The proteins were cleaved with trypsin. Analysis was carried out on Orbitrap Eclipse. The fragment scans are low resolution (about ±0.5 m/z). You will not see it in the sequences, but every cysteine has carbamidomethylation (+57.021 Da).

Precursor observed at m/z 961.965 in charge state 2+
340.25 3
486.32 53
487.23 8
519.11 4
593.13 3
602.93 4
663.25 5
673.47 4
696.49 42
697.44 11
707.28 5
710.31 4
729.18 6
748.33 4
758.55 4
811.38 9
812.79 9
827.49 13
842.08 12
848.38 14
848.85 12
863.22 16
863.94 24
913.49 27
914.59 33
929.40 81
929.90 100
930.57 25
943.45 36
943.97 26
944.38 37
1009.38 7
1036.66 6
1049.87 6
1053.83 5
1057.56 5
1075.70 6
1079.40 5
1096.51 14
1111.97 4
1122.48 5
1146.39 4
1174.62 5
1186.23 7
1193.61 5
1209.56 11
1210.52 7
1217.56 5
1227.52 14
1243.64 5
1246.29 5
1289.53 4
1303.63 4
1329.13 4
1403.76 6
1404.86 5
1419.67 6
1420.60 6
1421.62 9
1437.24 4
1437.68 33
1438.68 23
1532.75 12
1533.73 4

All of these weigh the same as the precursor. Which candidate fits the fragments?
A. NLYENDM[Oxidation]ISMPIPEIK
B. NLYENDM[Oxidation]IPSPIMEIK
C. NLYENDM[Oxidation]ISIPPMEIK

Answer: A
The counts of b and y ions that match are 13 for A, 8 for B and 10 for C.

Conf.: 99%
Annotation: y4 = 486.32, y6 = 696.49, y7 = 827.49, y8 = 914.59, y10 = 1174.62, y11 = 1289.53, y12 = 1403.76, y13 = 1532.75, y14^2 = 848.38, b8 = 1009.38, b9 = 1096.51, b10 = 1227.52, b12 = 1437.68, b9-NH3 = 1079.40, b10-H2O = 1209.56, b12-H2O = 1419.67, y4+i = 487.23, y6+i = 697.44, y12+i = 1404.86, b12+i = 1438.68, y13+i = 1533.73